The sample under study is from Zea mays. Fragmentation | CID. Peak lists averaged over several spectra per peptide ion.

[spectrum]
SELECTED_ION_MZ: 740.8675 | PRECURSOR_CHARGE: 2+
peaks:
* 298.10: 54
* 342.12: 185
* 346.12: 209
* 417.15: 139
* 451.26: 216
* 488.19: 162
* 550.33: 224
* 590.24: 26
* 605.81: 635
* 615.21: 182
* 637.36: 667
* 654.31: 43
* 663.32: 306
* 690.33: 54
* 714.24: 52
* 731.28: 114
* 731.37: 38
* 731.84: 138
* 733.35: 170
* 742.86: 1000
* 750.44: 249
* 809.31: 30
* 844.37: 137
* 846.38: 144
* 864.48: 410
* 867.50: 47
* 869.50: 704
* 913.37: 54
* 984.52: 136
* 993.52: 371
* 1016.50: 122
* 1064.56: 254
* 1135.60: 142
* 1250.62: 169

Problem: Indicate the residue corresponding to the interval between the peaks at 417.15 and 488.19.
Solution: The difference is 71.04, which corresponds to alanine (A), residue mass 71.04.

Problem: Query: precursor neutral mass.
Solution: 1479.720 Da; that is (m/z − 1.00728) times 2.

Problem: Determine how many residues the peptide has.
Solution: Length: 13 residues.

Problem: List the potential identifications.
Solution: TEDAAENLSVYIR - 99%

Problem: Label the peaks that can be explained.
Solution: 346.12 b3, 417.15 b4, 451.26 y3, 488.19 b5, 550.33 y4, 637.36 y5, 690.33 y12++, 714.24 b7-NH3, 731.28 b7, 731.84 precursor-H2O++, 750.44 y6, 844.37 b8, 864.48 y7, 913.37 b9-H2O, 993.52 y8, 1064.56 y9, 1135.60 y10, 1250.62 y11